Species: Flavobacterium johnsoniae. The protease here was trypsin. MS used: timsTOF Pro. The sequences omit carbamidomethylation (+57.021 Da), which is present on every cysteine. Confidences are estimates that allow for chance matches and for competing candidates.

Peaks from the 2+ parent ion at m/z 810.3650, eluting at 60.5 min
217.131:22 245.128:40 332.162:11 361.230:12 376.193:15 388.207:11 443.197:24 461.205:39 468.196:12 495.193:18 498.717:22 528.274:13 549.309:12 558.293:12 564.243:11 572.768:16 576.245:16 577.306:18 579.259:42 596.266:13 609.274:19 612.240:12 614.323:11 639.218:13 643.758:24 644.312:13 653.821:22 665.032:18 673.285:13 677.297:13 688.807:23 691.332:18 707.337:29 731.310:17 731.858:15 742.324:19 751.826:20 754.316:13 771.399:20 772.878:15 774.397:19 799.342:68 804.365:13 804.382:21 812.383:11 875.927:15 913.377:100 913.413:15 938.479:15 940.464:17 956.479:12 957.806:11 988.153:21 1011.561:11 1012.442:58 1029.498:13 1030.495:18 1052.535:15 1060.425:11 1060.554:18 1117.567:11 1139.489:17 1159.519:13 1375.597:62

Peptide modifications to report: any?
None.

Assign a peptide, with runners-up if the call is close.
1) IMSEFVNGYESMGR - high

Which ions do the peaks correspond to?
245.128 b2 | 332.162 b3 | 443.197 b4-H2O | 461.205 b4 | 495.193 internal MSEF | 579.259 y5 | 707.337 b6 | 742.324 y6 | 799.342 y7 | 804.365 b7-NH3 | 913.377 y8 | 1012.442 y9 | 1159.519 y10 | 1375.597 y12

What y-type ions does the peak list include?
y5, y6, y7, y8, y9, y10 and y12.

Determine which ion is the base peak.
For m/z 913.377, the assignment is y8: the last 8 residues (NGYESMGR), charge 1+.

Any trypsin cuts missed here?
Missed cleavages: none.